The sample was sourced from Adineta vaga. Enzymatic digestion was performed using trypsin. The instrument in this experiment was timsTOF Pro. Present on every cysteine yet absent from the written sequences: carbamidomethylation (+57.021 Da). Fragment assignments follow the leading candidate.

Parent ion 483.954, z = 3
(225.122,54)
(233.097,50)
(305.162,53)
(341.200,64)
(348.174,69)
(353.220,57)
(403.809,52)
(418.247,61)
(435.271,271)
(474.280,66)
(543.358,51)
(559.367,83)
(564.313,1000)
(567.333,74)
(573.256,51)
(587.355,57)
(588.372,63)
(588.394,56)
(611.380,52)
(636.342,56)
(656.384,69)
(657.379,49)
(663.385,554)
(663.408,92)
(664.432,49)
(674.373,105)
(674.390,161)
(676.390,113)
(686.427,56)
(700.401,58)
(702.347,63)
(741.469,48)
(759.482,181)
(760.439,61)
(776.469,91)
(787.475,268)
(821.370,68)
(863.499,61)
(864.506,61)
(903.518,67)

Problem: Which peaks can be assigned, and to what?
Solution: 435.271 -> y3 +LFR, 564.313 -> y4 +E, 663.385 -> y5 +V, 776.469 -> y6 +L, 863.499 -> y7 +S, 474.280 -> b4, 587.355 -> b5 +L, 674.390 -> b6 +S, 787.475 -> b7 +L, 305.162 -> y2-NH3, 418.247 -> y3-NH3, 656.384 -> b6-H2O, 559.367 -> a5, 759.482 -> a7, 233.097 -> internal-TM, 864.506 -> y7 13C

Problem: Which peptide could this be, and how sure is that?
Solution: {"KLTMLSLVELFR": 0.99}